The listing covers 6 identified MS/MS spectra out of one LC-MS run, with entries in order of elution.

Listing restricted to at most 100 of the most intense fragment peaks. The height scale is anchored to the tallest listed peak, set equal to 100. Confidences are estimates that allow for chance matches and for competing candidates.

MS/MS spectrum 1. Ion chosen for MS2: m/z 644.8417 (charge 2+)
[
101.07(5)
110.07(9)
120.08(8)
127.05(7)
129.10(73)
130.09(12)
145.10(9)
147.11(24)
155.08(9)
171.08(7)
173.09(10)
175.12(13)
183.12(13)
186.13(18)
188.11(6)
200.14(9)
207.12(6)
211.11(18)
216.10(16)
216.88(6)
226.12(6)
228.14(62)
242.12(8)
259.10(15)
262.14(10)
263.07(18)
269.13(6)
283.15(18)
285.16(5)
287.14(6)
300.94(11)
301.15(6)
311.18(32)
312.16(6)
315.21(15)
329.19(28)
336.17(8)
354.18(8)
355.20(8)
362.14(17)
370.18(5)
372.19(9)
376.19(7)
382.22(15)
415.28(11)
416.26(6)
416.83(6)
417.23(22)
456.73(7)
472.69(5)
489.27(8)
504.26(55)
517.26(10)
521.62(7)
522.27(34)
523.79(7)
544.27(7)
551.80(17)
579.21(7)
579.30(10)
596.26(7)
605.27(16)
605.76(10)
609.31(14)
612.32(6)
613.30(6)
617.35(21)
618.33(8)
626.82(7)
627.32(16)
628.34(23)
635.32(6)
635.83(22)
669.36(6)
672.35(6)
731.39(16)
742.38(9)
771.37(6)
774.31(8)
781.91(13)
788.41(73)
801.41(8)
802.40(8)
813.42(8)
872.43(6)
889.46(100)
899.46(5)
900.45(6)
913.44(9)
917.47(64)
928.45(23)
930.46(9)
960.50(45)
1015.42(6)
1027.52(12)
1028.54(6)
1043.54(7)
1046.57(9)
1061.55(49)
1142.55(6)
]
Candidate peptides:
1. LNTATGNLSGGQR, 99%
Fragment assignments:
  889.46 y(9)+
  788.41 y(8)+
  228.14 b(2)+
  504.26 y(5)+
  1061.55 y(11)+
  960.50 y(10)+
  522.27 y(11)-H2O++
  311.18 b(3)-H2O+
  329.19 b(3)+
  417.23 y(4)+
  635.83 precursor-H2O++
  617.35 y(6)+
  211.11 b(2)-NH3+
  216.10 NT internal
  731.39 y(7)+
  382.22 b(4)-H2O+
  175.12 y(1)+
  173.09 TA internal
  579.30 y(12)-H2O++
  155.08 TA-H2O internal
  372.19 GNLS internal
  145.10 TA-CO internal
  200.14 a(2)+
  1043.54 y(11)-H2O+
  312.16 b(3)-NH3+
  188.11 NT-CO internal
  287.14 NTA internal
  269.13 NTA-H2O internal
  872.43 y(9)-NH3+
  101.07 immonium Q
  285.16 GNL internal

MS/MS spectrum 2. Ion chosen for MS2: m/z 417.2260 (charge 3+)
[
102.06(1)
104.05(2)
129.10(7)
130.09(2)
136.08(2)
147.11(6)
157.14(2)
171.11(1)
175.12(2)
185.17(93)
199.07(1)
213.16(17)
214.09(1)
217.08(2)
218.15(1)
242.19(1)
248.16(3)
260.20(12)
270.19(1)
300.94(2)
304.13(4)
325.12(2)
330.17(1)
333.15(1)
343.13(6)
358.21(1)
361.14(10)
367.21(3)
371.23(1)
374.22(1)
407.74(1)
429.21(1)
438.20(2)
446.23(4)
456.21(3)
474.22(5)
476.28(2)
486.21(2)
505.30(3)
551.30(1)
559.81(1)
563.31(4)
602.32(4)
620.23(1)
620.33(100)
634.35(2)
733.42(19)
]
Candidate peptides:
1. MKDLQESGITK, 90%
Fragment assignments:
  129.10 y(1)-H2O+
  147.11 y(1)+
  248.16 y(2)+
  505.30 y(5)+
  130.09 y(1)-NH3+
  104.05 immonium M
  634.35 y(6)+
  559.81 y(10)++
  551.30 y(10)-NH3++
  102.06 immonium E

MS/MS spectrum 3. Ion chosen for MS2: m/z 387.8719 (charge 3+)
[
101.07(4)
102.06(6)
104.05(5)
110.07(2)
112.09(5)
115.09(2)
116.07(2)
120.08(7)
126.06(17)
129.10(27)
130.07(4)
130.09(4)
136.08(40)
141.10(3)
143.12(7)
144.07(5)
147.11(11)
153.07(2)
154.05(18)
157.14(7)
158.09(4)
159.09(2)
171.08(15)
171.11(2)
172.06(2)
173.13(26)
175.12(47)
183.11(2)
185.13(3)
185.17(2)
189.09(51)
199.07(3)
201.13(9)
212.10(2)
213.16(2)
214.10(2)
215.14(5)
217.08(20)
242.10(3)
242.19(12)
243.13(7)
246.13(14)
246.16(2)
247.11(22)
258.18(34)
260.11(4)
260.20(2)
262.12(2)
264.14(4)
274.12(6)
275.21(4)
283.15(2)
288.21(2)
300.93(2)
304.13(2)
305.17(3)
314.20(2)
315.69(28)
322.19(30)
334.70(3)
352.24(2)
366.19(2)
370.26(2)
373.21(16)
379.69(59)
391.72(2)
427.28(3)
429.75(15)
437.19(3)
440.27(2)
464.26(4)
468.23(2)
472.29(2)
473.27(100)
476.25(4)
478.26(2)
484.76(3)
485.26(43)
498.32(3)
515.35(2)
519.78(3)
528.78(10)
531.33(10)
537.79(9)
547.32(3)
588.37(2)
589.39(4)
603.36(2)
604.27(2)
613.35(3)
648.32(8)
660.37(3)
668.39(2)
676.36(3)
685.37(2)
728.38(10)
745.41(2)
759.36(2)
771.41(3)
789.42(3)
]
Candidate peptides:
1. SESLDDALRR, 99%
Fragment assignments:
  473.27 y(8)++
  189.09 a(2)+
  175.12 y(1)+
  258.18 y(4)++
  315.69 y(5)++
  217.08 b(2)+
  373.21 y(6)++
  429.75 y(7)++
  728.38 y(6)-NH3+
  528.78 y(9)-H2O++
  537.79 y(9)++
  102.06 immonium E
  112.09 immonium R-NH3
  158.09 y(1)-NH3+
  464.26 y(8)-H2O++
  427.28 y(3)-NH3+
  613.35 y(5)-NH3+
  498.32 y(4)-NH3+
  199.07 b(2)-H2O+
  314.20 y(2)-NH3+
  515.35 y(4)+
  745.41 y(6)+

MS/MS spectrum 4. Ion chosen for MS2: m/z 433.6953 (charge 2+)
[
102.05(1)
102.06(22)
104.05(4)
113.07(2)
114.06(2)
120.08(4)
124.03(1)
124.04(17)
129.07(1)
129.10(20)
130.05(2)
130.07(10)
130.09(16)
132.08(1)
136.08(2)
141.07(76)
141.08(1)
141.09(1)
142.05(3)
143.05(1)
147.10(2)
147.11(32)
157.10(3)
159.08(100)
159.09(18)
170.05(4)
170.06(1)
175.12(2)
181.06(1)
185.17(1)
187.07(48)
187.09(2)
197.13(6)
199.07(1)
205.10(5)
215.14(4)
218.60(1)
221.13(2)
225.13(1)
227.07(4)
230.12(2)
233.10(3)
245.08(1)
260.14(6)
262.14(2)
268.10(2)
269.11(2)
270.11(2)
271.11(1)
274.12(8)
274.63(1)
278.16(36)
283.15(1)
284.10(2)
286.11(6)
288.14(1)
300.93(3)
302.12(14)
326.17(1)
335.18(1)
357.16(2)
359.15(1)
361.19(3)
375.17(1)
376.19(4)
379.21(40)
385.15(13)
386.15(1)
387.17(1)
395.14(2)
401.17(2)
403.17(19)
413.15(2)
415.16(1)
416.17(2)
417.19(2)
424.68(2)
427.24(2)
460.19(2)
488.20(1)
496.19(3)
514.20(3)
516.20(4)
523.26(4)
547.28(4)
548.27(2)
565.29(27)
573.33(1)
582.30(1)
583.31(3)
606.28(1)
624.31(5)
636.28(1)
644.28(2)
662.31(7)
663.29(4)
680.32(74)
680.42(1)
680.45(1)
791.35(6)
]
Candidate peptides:
1. GEDWTMK, 99%
Fragment assignments:
  159.08 a(2)+
  680.32 y(5)+
  187.07 b(2)+
  379.21 y(3)+
  278.16 y(2)+
  147.11 y(1)+
  565.29 y(4)+
  102.06 immonium E
  129.10 y(1)-H2O+
  403.17 DWT internal
  159.09 immonium W
  130.09 y(1)-NH3+
  302.12 DW internal
  385.15 DWT-H2O internal
  274.12 DW-CO internal
  662.31 y(5)-H2O+
  260.14 y(2)-H2O+
  791.35 y(6)-H2O+
  205.10 TM-CO internal
  547.28 y(4)-H2O+
  663.29 y(5)-NH3+
  227.07 ED-H2O internal
  104.05 immonium M
  361.19 y(3)-H2O+
  233.10 TM internal
  424.68 precursor-H2O++
  283.15 y(4)++
  245.08 ED internal
  274.63 y(4)-NH3++
  288.14 WT internal

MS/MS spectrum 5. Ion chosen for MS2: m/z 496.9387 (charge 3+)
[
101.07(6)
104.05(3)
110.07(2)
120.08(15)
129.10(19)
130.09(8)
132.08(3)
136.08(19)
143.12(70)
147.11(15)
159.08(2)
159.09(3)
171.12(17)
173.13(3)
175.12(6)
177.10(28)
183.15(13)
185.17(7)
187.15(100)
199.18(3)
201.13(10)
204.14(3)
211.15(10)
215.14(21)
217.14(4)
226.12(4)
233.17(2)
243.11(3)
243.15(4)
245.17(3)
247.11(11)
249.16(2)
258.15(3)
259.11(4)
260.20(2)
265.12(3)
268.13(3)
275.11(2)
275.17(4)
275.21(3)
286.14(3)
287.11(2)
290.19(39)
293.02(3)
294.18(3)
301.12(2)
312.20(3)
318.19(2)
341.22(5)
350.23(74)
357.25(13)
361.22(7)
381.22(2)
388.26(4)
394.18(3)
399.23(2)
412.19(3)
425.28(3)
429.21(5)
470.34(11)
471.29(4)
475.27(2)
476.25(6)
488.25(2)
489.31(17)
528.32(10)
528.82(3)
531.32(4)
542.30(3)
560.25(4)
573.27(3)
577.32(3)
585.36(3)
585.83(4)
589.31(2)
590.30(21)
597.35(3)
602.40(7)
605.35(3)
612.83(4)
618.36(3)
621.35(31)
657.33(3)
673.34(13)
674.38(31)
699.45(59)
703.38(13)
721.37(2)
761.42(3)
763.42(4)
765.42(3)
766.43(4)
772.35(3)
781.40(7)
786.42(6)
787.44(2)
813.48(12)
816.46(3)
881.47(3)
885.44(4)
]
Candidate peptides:
1. KNADMLIINDVSR, 90%
Fragment assignments:
  590.30 y(5)+
  673.34 b(6)+
  703.38 y(6)+
  361.22 y(3)+
  476.25 y(4)+
  786.42 b(7)+
  175.12 y(1)+
  429.21 b(4)+
  243.15 b(2)+
  560.25 b(5)+
  226.12 b(2)-NH3+
  104.05 immonium M
  816.46 y(7)+
  573.27 y(5)-NH3+
  412.19 b(4)-NH3+

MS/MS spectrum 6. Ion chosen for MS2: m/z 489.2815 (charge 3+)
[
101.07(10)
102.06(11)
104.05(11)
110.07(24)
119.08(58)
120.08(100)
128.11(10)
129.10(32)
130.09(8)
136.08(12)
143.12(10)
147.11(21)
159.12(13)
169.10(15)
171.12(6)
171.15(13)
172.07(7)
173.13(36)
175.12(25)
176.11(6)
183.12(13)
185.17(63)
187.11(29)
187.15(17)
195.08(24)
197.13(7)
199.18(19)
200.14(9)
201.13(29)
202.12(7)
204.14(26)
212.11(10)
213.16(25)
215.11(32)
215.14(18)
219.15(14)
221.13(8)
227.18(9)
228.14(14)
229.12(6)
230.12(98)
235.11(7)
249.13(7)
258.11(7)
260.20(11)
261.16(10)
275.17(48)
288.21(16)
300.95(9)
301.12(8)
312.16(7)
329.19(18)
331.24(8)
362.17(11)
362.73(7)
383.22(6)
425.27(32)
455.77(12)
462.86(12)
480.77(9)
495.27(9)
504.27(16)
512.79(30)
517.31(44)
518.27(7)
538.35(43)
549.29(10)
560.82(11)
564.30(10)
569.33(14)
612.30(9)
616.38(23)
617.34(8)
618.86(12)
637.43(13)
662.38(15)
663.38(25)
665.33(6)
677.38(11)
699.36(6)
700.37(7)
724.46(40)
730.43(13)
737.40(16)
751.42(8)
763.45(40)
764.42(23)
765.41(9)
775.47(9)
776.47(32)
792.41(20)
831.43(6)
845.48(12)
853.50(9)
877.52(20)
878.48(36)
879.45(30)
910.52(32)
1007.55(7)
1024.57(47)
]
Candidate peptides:
1. TQVINGESVLHLR, 99%
Fragment assignments:
  230.12 b(2)+
  1024.57 y(9)+
  538.35 y(4)+
  724.46 y(6)+
  425.27 y(3)+
  910.52 y(8)+
  512.79 y(9)++
  175.12 y(1)+
  110.07 immonium H
  329.19 b(3)+
  288.21 y(2)+
  504.27 y(9)-NH3++
  569.33 y(10)++
  637.43 y(5)+
  455.77 y(8)++
  618.86 y(11)++
  560.82 y(10)-NH3++
  102.06 immonium E
  101.07 immonium Q
  212.11 b(2)-H2O+
  853.50 y(7)+
  301.12 NGE internal
  202.12 a(2)+
  362.73 y(6)++
  312.16 b(3)-NH3+
  1007.55 y(9)-NH3+

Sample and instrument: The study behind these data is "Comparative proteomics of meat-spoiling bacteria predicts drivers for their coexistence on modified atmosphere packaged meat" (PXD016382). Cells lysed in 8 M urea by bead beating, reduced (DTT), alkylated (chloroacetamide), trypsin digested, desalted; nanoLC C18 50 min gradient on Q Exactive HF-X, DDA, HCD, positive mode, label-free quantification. Experimental condition: material: bacterial cells; medium: meat simulation medium; time: exponential growth phase. The proteins had been digested by trypsin. Spectra from Q Exactive HF-X, fragmentation method HCD.